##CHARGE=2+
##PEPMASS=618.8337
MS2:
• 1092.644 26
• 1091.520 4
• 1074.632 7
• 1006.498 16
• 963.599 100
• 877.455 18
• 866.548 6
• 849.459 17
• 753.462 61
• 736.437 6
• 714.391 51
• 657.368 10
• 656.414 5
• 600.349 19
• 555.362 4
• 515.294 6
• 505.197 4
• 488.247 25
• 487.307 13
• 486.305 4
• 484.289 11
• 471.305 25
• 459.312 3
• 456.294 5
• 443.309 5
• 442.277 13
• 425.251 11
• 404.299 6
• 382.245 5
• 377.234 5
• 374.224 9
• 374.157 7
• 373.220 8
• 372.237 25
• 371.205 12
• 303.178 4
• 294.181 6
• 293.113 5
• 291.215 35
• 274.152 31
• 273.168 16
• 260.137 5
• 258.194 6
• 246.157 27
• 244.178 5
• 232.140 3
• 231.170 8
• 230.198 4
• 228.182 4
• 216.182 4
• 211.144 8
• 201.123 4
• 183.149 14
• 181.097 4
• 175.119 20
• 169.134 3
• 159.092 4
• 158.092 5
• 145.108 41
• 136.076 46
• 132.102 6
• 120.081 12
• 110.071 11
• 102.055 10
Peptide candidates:
- [+144.1021]-QVVEGGYEVL | 0.99
Modifications: an iTRAQ 4-plex tag on the N-terminus
Chemical formula: C53[13C]3H89N12[15N]O18
Explained intensity: 35%
Backbone bonds with an ion: 9 of 9
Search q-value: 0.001
Protein match: L-lactate dehydrogenase C chain (Ldhc, P00342)
Measured neutral mass: 1235.653 Da
Termini: one end was not made by the enzyme
Assigned peaks: 102.055 [Imm-E] | 132.102 [y(1)] | 136.076 [Imm-Y] | 145.108 [whole tag] | 231.170 [y(2)] | 273.168 [b(1)] | 372.237 [b(2)] | 443.309 [a(3)] | 471.305 [b(3)] | 600.349 [b(4)] | 657.368 [b(5)] | 714.391 [b(6)] | 849.459 [a(7)] | 877.455 [b(7)] | 1006.498 [b(8)]

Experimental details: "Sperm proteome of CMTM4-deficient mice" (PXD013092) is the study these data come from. The biological material was derived from Mus musculus. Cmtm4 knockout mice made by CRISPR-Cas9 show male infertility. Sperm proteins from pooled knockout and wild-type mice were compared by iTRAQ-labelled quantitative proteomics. Sample conditions: material: sperm; itraq mix: Cmtm4 knockout and wild type. Digestion of the proteins employed trypsin. Instrument of acquisition: Q Exactive.